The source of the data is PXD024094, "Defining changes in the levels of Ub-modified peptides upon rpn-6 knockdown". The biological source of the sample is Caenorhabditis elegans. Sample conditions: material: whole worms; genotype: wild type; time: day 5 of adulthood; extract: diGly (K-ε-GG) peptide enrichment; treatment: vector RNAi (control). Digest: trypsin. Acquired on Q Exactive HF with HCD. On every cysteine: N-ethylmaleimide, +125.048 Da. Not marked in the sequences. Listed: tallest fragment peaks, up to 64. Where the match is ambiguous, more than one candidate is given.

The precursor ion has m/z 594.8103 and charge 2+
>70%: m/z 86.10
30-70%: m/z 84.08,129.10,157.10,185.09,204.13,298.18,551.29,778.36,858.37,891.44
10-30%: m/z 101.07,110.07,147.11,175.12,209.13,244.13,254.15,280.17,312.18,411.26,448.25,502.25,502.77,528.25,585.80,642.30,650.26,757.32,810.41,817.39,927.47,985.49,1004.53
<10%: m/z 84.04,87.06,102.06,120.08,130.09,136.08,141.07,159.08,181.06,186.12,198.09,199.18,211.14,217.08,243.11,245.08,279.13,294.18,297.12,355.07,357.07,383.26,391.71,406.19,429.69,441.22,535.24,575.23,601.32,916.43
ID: SPLIKDESDGK, high
Molecular formula: C50H85N13O20
Error: +2.2 ppm
Explained intensity: 64%
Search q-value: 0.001
Organism: Caenorhabditis elegans
Measured neutral mass: 1187.606 Da
Fragment assignments:
84.04: E-H2O immonium
84.08: K-NH3 immonium
86.10: L/I immonium
102.06: E immonium
129.10: y1-H2O
130.09: y1-NH3
147.11: y1
157.10: a2
185.09: b2
186.12: y2-H2O
204.13: y2
211.14: internal PL
217.08: internal ES
244.13: internal KD
245.08: internal DE
280.17: b3-H2O
298.18: b3
383.26: a4
406.19: y4
411.26: b4
502.77: y9++
535.24: y5
551.29: y10++
585.80: precursor-H2O++
650.26: y6
778.36: y7
891.44: y8
985.49: b9
1004.53: y9